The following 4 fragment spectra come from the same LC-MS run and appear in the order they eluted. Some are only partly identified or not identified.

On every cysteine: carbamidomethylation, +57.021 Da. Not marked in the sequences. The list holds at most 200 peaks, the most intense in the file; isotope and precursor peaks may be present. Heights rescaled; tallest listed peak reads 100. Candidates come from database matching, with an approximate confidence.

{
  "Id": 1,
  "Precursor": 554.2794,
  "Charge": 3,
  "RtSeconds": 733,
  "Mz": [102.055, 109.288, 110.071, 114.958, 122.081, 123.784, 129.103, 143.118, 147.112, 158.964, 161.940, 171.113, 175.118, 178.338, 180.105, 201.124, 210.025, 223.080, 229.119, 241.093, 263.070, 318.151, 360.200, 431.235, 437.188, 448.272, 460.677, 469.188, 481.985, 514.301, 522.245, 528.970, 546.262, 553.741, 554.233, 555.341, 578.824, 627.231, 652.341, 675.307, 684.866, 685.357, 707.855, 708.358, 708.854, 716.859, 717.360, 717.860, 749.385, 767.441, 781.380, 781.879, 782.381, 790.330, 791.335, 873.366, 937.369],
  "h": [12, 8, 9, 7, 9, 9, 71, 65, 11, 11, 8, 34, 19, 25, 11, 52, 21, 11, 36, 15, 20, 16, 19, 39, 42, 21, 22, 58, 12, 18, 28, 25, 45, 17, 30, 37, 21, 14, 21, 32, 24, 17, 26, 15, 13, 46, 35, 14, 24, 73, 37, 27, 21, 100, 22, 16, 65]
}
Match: VEEM[Oxidation]EAEEGRPLKK, 0.90
Modifications: oxidation on M4
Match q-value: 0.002
Protein's organism: Vibrio cholerae
Observed mass: 1659.816 Da
Annotated peaks:
| m/z | ion |
|---|---|
| 102.055 | imm E |
| 129.103 | y1-H2O |
| 147.112 | y1 |
| 201.124 | a2 |
| 229.119 | b2 |
| 514.301 | y9(2+) |
| 578.824 | y10(2+) |
| 652.341 | y11(2+) |
| 707.855 | y12-H2O(2+) |
| 708.358 | y12-H2O(2+)+i |
| 708.854 | y12-H2O(2+)+2i |
| 716.859 | y12(2+) |
| 717.360 | y12(2+)+i |
| 717.860 | y12(2+)+2i |
| 749.385 | y13-CH4SO(2+) |
| 781.380 | y13(2+) |
| 781.879 | y13(2+)+i |
| 782.381 | y13(2+)+2i |

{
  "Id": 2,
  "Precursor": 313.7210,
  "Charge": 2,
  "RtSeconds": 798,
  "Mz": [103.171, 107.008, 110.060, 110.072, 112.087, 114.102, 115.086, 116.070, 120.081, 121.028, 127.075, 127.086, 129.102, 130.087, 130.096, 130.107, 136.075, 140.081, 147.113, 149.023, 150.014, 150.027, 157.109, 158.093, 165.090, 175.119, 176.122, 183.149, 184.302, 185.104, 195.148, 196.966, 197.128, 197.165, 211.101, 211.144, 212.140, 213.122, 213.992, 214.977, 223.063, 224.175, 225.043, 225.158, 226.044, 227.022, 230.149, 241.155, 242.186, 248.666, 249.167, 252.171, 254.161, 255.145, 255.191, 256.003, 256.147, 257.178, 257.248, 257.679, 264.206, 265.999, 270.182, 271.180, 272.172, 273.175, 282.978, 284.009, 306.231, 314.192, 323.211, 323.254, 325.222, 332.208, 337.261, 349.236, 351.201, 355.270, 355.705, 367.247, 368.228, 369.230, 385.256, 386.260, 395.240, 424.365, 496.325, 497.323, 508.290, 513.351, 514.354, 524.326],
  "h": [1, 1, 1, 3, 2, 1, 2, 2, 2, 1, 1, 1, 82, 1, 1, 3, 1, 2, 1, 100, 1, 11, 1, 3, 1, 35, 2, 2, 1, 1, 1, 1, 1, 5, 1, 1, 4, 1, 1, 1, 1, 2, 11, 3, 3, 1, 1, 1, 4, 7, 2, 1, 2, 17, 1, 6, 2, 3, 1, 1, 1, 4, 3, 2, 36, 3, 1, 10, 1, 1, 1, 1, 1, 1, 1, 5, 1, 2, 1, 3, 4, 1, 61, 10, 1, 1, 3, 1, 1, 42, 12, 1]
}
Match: unassigned
Observed mass: 625.427 Da

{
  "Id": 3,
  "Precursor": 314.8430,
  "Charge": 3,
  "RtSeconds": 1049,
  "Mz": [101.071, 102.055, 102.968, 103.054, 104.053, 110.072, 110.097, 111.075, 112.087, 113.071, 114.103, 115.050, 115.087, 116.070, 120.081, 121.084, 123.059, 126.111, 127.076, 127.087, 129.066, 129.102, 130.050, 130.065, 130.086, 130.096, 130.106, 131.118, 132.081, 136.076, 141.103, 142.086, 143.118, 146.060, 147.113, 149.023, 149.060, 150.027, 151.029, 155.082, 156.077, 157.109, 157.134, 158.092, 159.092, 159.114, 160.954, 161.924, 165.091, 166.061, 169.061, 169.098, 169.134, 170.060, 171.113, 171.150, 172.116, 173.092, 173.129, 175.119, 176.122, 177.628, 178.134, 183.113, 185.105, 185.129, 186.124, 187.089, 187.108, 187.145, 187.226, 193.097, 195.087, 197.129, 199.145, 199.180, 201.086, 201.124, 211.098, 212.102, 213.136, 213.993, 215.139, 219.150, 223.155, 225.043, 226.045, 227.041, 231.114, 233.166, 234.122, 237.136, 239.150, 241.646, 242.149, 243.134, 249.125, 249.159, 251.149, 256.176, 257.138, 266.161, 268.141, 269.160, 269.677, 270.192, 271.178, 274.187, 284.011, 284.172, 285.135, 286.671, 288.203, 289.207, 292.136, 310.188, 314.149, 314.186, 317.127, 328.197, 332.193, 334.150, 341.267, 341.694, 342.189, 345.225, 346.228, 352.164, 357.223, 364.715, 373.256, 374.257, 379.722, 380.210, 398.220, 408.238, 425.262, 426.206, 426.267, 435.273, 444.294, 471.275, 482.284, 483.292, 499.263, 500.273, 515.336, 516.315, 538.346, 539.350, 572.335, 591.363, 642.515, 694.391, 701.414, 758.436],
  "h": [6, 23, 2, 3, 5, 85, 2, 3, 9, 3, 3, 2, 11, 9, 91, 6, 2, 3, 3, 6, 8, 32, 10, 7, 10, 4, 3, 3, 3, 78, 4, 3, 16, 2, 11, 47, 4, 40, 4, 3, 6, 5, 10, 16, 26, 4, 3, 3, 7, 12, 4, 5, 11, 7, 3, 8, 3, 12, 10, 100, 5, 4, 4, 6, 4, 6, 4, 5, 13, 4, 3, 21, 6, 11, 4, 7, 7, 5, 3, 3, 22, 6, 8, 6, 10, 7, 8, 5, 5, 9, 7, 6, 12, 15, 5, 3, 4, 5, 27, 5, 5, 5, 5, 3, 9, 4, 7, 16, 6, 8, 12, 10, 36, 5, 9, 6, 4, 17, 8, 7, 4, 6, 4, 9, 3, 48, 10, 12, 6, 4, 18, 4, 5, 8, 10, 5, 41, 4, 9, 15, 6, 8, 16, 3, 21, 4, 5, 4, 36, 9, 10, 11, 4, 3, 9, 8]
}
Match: DVHFVGIR, 0.85 / AEFLHGLR, 0.05
Modifications: none
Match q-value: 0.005
Protein's organism: Vibrio cholerae
Observed mass: 941.507 Da
Annotated peaks for the first candidate:
| m/z | ion |
|---|---|
| 110.072 | imm H |
| 111.075 | imm H+i |
| 112.087 | imm R-NH3 |
| 120.081 | imm F |
| 121.084 | imm F+i |
| 157.109 | y1-H2O |
| 158.092 | y1-NH3 |
| 175.119 | y1 |
| 176.122 | y1+i |
| 187.108 | a2 |
| 270.192 | y2-H2O |
| 271.178 | y2-NH3 |
| 288.203 | y2 |
| 289.207 | y2+i |
| 328.197 | y3-NH3 |
| 334.150 | b3-H2O |
| 345.225 | y3 |
| 346.228 | y3+i |
| 352.164 | b3 |
| 364.715 | y6(2+) |
| 444.294 | y4 |
| 591.363 | y5 |

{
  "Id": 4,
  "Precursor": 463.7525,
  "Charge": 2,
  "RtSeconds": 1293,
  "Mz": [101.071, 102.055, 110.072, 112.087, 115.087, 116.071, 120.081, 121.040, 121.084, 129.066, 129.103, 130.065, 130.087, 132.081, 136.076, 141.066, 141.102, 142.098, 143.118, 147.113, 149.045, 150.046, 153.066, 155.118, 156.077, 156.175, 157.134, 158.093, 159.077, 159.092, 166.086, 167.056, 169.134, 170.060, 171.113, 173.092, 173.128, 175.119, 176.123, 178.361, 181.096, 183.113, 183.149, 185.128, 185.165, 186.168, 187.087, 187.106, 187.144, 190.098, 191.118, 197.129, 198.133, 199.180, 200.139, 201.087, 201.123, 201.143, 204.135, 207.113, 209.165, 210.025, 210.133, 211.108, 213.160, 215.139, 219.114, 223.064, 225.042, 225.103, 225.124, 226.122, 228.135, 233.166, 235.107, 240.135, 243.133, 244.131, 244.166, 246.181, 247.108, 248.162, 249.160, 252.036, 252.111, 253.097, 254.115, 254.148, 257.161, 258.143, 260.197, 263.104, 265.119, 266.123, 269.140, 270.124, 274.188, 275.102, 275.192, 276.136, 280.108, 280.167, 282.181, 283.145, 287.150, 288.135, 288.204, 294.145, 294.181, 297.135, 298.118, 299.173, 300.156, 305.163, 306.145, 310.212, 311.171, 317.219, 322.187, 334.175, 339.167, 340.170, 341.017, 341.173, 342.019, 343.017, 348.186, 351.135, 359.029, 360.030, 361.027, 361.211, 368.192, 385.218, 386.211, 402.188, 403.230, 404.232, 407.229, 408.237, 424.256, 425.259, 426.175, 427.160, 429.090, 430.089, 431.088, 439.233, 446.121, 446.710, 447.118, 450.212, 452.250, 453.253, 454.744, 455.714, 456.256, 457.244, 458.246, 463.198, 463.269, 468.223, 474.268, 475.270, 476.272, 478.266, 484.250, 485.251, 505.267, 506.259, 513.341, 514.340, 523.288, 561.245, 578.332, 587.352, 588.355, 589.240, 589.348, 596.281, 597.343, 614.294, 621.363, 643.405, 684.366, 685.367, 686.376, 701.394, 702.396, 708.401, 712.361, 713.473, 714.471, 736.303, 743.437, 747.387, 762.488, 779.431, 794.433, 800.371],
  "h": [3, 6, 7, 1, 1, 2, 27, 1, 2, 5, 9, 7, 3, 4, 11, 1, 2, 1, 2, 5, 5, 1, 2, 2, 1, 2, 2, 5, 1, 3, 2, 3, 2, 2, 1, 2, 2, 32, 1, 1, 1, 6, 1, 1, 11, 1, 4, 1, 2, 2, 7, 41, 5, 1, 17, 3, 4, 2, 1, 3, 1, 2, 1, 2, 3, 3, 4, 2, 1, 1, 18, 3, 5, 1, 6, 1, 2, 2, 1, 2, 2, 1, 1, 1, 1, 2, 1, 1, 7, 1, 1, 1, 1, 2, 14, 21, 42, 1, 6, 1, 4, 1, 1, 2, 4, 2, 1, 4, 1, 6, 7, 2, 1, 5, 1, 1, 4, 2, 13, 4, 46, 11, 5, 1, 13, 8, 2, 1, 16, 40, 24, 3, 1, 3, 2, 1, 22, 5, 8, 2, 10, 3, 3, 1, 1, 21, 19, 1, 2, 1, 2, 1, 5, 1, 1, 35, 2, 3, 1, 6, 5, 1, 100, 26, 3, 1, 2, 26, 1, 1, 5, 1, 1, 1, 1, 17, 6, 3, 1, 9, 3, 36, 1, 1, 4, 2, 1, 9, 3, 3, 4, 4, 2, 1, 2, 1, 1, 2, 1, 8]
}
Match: none found
Observed mass: 925.490 Da

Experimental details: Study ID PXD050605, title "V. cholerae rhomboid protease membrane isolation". The sample under study is from Vibrio cholerae O1 biovar El Tor str. N16961. Membrane fractions of Vibrio cholerae wild type, a glpG deletion mutant and an rssP insertion mutant were compared by label-free proteomics. The aim was to find proteins that need the rhomboid proteases GlpG or RssP for membrane localization. Sample details: strain: N16961; material: membrane fraction; fraction: gel band 10. The sample was digested using trypsin. Instrument | Orbitrap Fusion Lumos.